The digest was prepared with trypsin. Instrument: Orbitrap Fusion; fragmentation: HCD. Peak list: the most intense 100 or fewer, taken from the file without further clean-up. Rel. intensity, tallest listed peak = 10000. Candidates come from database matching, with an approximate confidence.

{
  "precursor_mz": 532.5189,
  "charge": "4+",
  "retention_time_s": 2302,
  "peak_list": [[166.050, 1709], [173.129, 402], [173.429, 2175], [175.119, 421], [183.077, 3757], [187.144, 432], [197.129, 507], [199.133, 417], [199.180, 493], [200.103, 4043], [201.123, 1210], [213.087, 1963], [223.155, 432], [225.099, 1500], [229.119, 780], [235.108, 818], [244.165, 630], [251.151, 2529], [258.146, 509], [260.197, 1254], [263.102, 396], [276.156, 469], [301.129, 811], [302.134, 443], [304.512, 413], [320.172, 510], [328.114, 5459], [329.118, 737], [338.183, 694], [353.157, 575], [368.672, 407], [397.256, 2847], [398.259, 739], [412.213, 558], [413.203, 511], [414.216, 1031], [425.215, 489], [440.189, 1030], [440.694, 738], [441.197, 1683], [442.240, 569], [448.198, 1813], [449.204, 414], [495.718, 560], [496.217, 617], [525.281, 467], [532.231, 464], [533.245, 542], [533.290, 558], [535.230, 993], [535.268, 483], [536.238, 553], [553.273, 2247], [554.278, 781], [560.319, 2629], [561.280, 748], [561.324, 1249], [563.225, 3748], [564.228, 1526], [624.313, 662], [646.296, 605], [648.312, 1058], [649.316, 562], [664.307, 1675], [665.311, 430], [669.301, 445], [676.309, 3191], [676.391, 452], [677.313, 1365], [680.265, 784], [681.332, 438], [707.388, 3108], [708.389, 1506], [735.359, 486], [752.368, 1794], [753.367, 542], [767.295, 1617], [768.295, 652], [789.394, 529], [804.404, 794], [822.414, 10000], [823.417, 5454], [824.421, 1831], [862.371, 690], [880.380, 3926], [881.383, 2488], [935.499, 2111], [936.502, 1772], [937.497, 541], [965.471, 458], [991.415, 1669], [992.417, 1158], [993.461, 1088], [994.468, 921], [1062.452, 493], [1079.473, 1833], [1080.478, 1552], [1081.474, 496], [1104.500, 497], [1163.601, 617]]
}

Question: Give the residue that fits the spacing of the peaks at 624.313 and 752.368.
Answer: Peak-to-peak difference 128.055; matches glutamine (Q), residue mass 128.059.

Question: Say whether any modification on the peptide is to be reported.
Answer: Nope.

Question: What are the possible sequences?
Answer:
  AQISHSQPDDLIDFYHLK, probability 0.99

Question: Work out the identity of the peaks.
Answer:
ion	m/z
y2	260.197
y3	397.256
y3(2+)	199.133
y4	560.319
y5	707.388
y6	822.414
y7	935.499
y9	1163.601
b2	200.103
b6	624.313
b7	752.368
b8(2+)	425.215
b10	1079.473
y6-H2O	804.404
b2-NH3	183.077
b10-NH3	1062.452
internal ISH-H2O	320.172
internal PDD	328.114
internal ISH	338.183
internal HSQ	353.157
internal YHL	414.216
internal SHSQ	440.189
internal PDDL	441.197
internal FYH	448.198
internal PDDLI	554.278
internal FYHL	561.280
internal DFYH	563.225
internal PDD M+1	329.118
y3 M+1	398.259
internal FYH M+1	449.204
y4 M+1	561.324
internal DFYH M+1	564.228
y5 M+1	708.389
b7 M+1	753.367
y6 M+1	823.417
y6 M+2	824.421
y7 M+1	936.502
y7 M+2	937.497
b10 M+1	1080.478
b10 M+2	1081.474

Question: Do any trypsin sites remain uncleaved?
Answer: None present.

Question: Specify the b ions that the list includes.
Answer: b2, b6, b7, b8 and b10.

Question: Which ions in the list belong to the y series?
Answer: y2, y3, y4, y5, y6, y7 and y9.

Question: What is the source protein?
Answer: Coatomer subunit beta (BVRB_7g177690, A0A0J8BB80, Beta vulgaris), residues 663 to 680.